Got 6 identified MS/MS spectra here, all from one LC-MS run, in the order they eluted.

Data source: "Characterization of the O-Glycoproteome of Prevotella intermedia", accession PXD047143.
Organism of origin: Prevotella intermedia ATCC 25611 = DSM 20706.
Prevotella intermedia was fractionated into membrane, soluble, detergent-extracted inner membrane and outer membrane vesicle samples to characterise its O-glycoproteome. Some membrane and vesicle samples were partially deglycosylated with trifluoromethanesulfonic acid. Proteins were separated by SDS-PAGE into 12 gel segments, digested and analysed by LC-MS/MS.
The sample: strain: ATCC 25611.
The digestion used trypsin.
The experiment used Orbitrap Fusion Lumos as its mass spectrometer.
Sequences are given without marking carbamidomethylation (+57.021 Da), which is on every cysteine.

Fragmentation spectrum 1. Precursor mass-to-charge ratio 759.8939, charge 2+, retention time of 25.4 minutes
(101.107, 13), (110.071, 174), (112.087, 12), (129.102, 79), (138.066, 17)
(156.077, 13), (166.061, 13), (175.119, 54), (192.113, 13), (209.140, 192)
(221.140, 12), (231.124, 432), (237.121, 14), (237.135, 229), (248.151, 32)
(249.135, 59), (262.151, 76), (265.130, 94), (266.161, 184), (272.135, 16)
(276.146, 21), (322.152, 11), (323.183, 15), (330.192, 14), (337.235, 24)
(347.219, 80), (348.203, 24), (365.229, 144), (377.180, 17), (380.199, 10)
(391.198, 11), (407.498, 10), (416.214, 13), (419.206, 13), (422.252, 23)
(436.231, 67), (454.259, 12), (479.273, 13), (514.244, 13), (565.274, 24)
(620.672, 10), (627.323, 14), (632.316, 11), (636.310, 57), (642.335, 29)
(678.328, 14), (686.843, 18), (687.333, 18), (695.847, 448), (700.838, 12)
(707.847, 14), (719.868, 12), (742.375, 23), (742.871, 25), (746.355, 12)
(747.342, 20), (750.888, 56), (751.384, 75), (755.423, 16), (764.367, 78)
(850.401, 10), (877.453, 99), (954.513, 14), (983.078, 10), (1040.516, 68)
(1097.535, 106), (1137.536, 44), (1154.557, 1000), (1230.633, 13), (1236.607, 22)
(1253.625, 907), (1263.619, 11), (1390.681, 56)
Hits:
1. KHVGGYLQAEFNR, probability 99%
Formula: C68H103N21O19
Calculated monoisotopic mass: 1517.7739 Da
Backbone bonds with an ion: 12 of 12
Matched peaks:
m/z 101.107: a1
m/z 110.071: imm H
m/z 112.087: imm R-17
m/z 175.119: y1
m/z 209.140: int. HV-28
m/z 237.135: int. HV
m/z 248.151: b2-18
m/z 249.135: b2-17
m/z 266.161: b2
m/z 272.135: y2-17
m/z 337.235: a3
m/z 347.219: b3-18
m/z 348.203: b3-17
m/z 365.229: b3
m/z 377.180: int. VGGY
m/z 391.198: int. GGYL
m/z 419.206: y3-17
m/z 422.252: b4
m/z 436.231: y3
m/z 479.273: b5
m/z 565.274: y4
m/z 627.323: y11^2+
m/z 636.310: y5
m/z 642.335: b6
m/z 686.843: y12-18^2+
m/z 687.333: y12-17^2+
m/z 695.847: y12^2+
m/z 746.355: y6-18
m/z 747.342: y6-17
m/z 750.888: prec-18^2+
m/z 751.384: prec-17^2+
m/z 755.423: b7
m/z 764.367: y6
m/z 877.453: y7
m/z 954.513: b9
m/z 1040.516: y8
m/z 1097.535: y9
m/z 1137.536: y10-17
m/z 1154.557: y10
m/z 1230.633: b11
m/z 1236.607: y11-17
m/z 1253.625: y11
m/z 1390.681: y12

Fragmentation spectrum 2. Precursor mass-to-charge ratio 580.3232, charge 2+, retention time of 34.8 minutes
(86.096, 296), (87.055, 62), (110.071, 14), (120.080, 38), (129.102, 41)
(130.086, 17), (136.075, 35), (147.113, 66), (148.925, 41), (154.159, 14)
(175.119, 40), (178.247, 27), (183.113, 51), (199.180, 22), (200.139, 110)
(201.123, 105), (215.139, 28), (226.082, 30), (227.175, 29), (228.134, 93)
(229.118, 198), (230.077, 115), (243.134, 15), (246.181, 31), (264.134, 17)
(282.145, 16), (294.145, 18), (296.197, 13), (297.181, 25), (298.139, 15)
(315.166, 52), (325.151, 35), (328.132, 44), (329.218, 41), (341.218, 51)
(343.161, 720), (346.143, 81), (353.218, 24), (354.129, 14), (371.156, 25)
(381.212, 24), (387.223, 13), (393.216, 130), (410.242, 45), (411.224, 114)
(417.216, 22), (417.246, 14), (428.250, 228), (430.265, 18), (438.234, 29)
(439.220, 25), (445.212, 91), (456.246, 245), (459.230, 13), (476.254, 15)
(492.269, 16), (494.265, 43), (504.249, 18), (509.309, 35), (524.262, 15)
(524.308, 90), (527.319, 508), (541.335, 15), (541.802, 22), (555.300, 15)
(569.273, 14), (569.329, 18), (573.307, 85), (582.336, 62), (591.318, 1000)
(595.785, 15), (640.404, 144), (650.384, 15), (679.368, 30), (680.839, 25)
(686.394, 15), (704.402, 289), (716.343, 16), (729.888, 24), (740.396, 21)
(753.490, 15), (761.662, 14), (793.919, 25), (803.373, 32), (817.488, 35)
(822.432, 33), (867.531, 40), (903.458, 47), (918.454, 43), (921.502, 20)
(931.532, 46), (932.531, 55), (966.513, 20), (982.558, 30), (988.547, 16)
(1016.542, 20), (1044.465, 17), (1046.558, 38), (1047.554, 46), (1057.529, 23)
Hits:
1. IDNLIPTM(+15.99)VK, probability 99%
Formula: C51H90N12O16S
Calculated monoisotopic mass: 1158.6318 Da
Backbone bonds with an ion: 9 of 9
Matched peaks:
m/z 86.096: imm L/I
m/z 87.055: imm N
m/z 129.102: y1-18
m/z 130.086: y1-17
m/z 147.113: y1
m/z 199.180: int. LI-28
m/z 200.139: int. NL-28
m/z 201.123: a2
m/z 227.175: int. LI
m/z 228.134: int. NL
m/z 229.118: b2
m/z 230.077: int. DN
m/z 246.181: y2
m/z 315.166: a3
m/z 325.151: b3-18
m/z 328.132: int. PTM(+15.99)-18
m/z 329.218: y3-64
m/z 341.218: int. NLI
m/z 343.161: b3
m/z 346.143: int. PTM(+15.99)
m/z 393.216: y3
m/z 428.250: a4
m/z 430.265: y4-64
m/z 438.234: b4-18
m/z 439.220: b4-17
m/z 445.212: int. PTM(+15.99)V
m/z 456.246: b4
m/z 459.230: int. IPTM(+15.99)
m/z 476.254: y4-18
m/z 494.265: y4
m/z 527.319: y5-64
m/z 541.335: a5
m/z 569.329: b5
m/z 573.307: y5-18
m/z 591.318: y5
m/z 640.404: y6-64
m/z 686.394: y6-18
m/z 704.402: y6
m/z 753.490: y7-64
m/z 817.488: y7
m/z 867.531: y8-64
m/z 931.532: y8
m/z 982.558: y9-64
m/z 1046.558: y9
m/z 1047.554: y9 isotope

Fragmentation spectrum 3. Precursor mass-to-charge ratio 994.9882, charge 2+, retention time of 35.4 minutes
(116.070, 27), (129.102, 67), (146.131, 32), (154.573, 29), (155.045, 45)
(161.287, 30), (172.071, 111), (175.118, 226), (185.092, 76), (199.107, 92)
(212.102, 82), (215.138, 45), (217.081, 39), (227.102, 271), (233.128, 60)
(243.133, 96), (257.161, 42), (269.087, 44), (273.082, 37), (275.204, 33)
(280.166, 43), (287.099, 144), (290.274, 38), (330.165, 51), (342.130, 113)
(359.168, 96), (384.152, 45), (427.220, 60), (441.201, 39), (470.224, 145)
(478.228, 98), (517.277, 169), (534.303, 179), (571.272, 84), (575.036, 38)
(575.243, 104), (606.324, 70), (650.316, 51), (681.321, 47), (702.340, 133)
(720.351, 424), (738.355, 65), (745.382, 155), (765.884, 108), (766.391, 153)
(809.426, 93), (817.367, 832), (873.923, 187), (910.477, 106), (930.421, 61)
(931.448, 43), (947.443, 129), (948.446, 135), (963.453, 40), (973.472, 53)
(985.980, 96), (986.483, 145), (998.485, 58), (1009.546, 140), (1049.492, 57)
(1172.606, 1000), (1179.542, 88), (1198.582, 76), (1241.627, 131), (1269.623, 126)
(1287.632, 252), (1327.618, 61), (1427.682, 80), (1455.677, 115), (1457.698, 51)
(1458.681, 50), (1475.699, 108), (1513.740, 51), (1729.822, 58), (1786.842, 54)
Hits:
1. IESESRNYVTFEPYVR, probability 90%
Formula: C89H133N23O29
Calculated monoisotopic mass: 1987.9640 Da
Backbone bonds with an ion: 6 of 15
Matched peaks:
m/z 175.118: y1
m/z 215.138: a2
m/z 243.133: b2
m/z 257.161: y2-17
m/z 330.165: b3
m/z 441.201: b4-18
m/z 478.228: int. NYVT
m/z 517.277: y4-17
m/z 534.303: y4
m/z 702.340: b6
m/z 765.884: y12^2+
m/z 766.391: y12^2+ isotope
m/z 873.923: y14^2+
m/z 985.980: prec-18^2+
m/z 986.483: prec-18^2+ isotope
m/z 1269.623: y10-18
m/z 1287.632: y10
m/z 1427.682: a12
m/z 1455.677: b12
m/z 1513.740: y12-17
m/z 1729.822: y14-17

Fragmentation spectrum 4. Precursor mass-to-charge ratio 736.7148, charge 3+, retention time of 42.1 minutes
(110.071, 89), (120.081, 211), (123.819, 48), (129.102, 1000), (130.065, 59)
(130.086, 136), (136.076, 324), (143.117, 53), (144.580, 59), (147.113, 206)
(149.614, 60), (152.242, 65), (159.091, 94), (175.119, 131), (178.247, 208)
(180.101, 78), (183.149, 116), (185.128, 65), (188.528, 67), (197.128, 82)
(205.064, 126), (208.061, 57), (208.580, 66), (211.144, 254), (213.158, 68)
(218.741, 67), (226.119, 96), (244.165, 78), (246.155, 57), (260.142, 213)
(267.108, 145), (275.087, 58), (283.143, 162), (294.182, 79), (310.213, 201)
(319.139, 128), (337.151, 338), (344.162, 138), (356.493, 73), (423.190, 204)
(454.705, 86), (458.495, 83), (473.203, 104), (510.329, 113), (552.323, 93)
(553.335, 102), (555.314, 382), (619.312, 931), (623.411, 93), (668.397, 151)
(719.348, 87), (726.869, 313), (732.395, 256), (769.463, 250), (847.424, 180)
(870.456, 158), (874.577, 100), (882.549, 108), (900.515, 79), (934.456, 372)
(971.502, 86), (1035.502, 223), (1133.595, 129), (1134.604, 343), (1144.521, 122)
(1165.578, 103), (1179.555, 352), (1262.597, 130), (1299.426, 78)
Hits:
1. MKPLVSIIM(+15.99)GSTSDLPVM(+15.99)EK, probability 99%
Formula: C95H166N22O31S3
Calculated monoisotopic mass: 2207.1252 Da
Backbone bonds with an ion: 11 of 19
From protein: N5-carboxyaminoimidazole ribonucleotide mutase (purE, A0A2M8TVV9)
Matched peaks:
m/z 129.102: y1-18
m/z 130.086: y1-17
m/z 147.113: y1
m/z 260.142: b2
m/z 310.213: int. PLV
m/z 344.162: int. PVM(+15.99)
m/z 423.190: y3
m/z 473.203: int. PVM(+15.99)E
m/z 510.329: int. PLVSI
m/z 552.323: b5-17
m/z 555.314: y5-64
m/z 619.312: y5
m/z 623.411: int. PLVSII
m/z 668.397: y6-64
m/z 732.395: y6
m/z 769.463: b7
m/z 847.424: y7
m/z 870.456: y8-64
m/z 882.549: b8
m/z 934.456: y8
m/z 971.502: y9-64
m/z 1035.502: y9
m/z 1179.555: y11
m/z 1262.597: y12-64

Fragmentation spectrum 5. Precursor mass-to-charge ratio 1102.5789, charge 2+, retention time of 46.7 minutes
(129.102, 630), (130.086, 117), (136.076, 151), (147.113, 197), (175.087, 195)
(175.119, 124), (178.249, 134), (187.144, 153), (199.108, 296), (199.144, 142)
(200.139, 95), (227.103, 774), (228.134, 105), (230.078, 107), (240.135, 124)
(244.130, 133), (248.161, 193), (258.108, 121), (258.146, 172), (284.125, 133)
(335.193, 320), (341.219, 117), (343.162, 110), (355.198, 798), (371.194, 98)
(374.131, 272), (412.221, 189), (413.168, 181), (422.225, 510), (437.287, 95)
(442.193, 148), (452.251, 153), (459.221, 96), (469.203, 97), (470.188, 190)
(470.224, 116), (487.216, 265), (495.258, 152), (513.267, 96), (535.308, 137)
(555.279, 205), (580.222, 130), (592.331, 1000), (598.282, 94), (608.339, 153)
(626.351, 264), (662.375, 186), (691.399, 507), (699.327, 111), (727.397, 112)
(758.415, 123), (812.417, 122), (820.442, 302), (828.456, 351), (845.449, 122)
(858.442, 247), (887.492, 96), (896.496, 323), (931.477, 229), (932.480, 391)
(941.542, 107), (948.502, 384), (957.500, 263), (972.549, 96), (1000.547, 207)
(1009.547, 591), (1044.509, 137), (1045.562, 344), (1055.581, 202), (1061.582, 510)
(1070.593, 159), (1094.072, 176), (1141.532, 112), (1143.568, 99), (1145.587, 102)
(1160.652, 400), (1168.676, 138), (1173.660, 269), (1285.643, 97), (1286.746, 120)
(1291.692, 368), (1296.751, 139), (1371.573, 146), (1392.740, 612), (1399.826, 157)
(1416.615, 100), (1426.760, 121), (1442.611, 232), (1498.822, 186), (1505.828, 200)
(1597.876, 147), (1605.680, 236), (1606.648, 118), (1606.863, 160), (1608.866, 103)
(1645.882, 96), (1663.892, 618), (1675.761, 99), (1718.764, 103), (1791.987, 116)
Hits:
1. ADPEKGTLTMVIQEVGLSSTK, probability 99%
Formula: C94H162N24O34S
Calculated monoisotopic mass: 2203.1406 Da
Backbone bonds with an ion: 19 of 20
Matched peaks:
m/z 129.102: y1-18
m/z 130.086: y1-17
m/z 147.113: y1
m/z 199.108: int. PE-28
m/z 227.103: int. PE
m/z 240.135: int. EK-18
m/z 248.161: y2
m/z 258.108: int. QE
m/z 258.146: int. EK
m/z 284.125: b3
m/z 335.193: y3
m/z 341.219: int. VIQ
m/z 355.198: int. PEK
m/z 371.194: int. IQE
m/z 412.221: int. PEKG
m/z 413.168: b4
m/z 422.225: y4
m/z 470.224: int. DPEK
m/z 513.267: int. PEKGT
m/z 535.308: y5
m/z 592.331: y6
m/z 598.282: b6
m/z 626.351: int. PEKGTL
m/z 691.399: y7
m/z 699.327: b7
m/z 812.417: b8
m/z 820.442: y8
m/z 887.492: y17-18^2+
m/z 896.496: y17^2+
m/z 931.477: y9-17
m/z 948.502: y9
m/z 1000.547: y19-18^2+
m/z 1009.547: y19^2+
m/z 1044.509: b10
m/z 1061.582: y10
m/z 1094.072: prec-17^2+
m/z 1143.568: b11
m/z 1160.652: y11
m/z 1291.692: y12
m/z 1392.740: y13
m/z 1505.828: y14
m/z 1606.863: y15
m/z 1645.882: y16-18
m/z 1663.892: y16
m/z 1791.987: y17

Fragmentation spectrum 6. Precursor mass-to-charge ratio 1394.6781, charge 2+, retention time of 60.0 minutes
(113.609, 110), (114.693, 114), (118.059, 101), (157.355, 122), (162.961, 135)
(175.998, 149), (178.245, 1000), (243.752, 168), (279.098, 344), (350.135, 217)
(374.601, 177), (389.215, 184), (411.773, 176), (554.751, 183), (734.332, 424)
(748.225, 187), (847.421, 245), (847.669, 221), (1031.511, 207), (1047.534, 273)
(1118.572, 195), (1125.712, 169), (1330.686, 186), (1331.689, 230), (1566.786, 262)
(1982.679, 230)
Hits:
1. DYALEANATTTATFSLASLLSEEGANK, probability 90%
Formula: C120H190N30O46
Calculated monoisotopic mass: 2787.3450 Da
Backbone bonds with an ion: 7 of 26
Matched peaks:
m/z 279.098: b2
m/z 350.135: b3
m/z 389.215: y4
m/z 734.332: y7
m/z 847.421: y8
m/z 1047.534: y10
m/z 1118.572: y11